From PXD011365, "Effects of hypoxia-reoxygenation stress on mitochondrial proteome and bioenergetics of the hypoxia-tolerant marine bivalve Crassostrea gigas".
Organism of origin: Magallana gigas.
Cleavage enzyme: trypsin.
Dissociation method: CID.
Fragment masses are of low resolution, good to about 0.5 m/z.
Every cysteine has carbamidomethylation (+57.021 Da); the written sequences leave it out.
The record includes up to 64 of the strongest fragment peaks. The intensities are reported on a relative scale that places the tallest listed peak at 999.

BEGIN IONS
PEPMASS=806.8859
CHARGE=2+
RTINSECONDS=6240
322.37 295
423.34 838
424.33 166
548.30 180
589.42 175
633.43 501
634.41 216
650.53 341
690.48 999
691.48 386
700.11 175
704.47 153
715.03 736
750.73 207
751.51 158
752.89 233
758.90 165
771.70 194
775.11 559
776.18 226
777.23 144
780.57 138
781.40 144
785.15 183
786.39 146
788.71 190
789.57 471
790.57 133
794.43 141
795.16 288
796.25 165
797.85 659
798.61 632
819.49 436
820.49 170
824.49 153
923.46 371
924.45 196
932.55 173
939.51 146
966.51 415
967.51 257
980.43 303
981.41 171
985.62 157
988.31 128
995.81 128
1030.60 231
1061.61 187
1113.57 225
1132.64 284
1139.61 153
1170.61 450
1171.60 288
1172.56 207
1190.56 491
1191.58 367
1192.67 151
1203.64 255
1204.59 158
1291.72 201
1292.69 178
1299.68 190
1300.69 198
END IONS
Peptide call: AIEEGFM(+15.99)EGPLTFR
Reliability: very high
Could also be: none
Formula: C72H109N17O23S
Calculated mass: 1611.7603 Da
Mass error: -1.9 ppm
From protein: Small ribosomal subunit protein mS40 (A0A8W8KU82)
Position in protein: 169-182
Organism: Magallana gigas
Measured neutral mass: 1611.757 Da
Fragment assignments: 322.37 [y2] | 423.34 [y3] | 633.43 [y5] | 690.48 [y6] | 819.49 [y7] | 966.51 [y8] | 1113.57 [y9] | 1170.61 [y10] | 1299.68 [y11] | 650.53 [y11^2+] | 715.03 [y12^2+] | 771.70 [y13^2+] | 794.43 [b7] | 923.46 [b8] | 980.43 [b9] | 1190.56 [b11] | 1291.72 [b12] | 797.85 [p-H2O^2+] | 424.33 [y3 isotope] | 634.41 [y5 isotope] | 691.48 [y6 isotope] | 820.49 [y7 isotope] | 924.45 [b8 isotope] | 967.51 [y8 isotope] | 981.41 [b9 isotope] | 1171.60 [y10 isotope] | 1191.58 [b11 isotope] | 1292.69 [b12 isotope]